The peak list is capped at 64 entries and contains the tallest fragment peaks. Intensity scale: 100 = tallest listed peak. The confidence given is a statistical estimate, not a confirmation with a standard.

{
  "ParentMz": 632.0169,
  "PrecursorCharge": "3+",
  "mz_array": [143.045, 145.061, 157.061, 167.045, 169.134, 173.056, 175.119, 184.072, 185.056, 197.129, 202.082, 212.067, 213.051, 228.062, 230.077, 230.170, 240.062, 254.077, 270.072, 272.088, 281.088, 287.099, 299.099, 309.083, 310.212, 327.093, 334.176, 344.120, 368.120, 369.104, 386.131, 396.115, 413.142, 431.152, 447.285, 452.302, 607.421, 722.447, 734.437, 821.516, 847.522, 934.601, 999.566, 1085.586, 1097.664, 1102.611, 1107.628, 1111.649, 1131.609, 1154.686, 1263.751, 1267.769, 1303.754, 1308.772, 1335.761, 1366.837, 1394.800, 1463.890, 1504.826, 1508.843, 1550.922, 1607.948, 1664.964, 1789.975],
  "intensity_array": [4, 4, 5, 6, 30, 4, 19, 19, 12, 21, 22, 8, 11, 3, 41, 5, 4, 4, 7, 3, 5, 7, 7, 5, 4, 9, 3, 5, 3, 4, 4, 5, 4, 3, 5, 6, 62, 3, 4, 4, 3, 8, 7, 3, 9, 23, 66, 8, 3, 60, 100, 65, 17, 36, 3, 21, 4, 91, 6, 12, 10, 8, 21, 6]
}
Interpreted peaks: [(175.119, "y1 +R"), (607.421, "y2 +K(tmtpro)"), (722.447, "y3 +D"), (821.516, "y4 +V"), (934.601, "y5 +L"), (1097.664, "y6 +Y"), (1154.686, "y7 +G"), (1267.769, "y8 +I"), (1366.837, "y9 +V"), (1463.890, "y10 +P"), (1550.922, "y11 +S"), (1607.948, "y12 +G"), (1664.964, "y13 +G"), (230.077, "b2 +ND"), (287.099, "b3 +G"), (344.120, "b4 +G"), (431.152, "b5 +S"), (212.067, "b2-H2O"), (213.051, "b2-NH3"), (270.072, "b3-NH3"), (327.093, "b4-NH3"), (413.142, "b5-H2O"), (202.082, "a2"), (145.061, "int GS"), (169.134, "int PV-CO"), (173.056, "int DG"), (197.129, "int PV"), (310.212, "int PVI"), (334.176, "int IGY")]
Top candidate: NDGGSPVIGYLVDK(tmtpro)R
Certainty: confident, 99%
Other candidates: nothing close
Precursor mass error: +0.4 ppm | Bonds covered: 13 of 14 | Neutral mass: 1893.029 Da

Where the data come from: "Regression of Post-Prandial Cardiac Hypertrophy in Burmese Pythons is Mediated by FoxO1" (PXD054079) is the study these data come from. Sample organism: Python bivittatus. Sample conditions: material: heart ventricle tissue; mixed: pooled feeding timepoints (TMT multiplex). Protease used: trypsin. Tandem mass spectra were obtained on Q Exactive HF-X. The peak lists were processed by MaxQuant, which moves fragments of known charge to their 1+ m/z.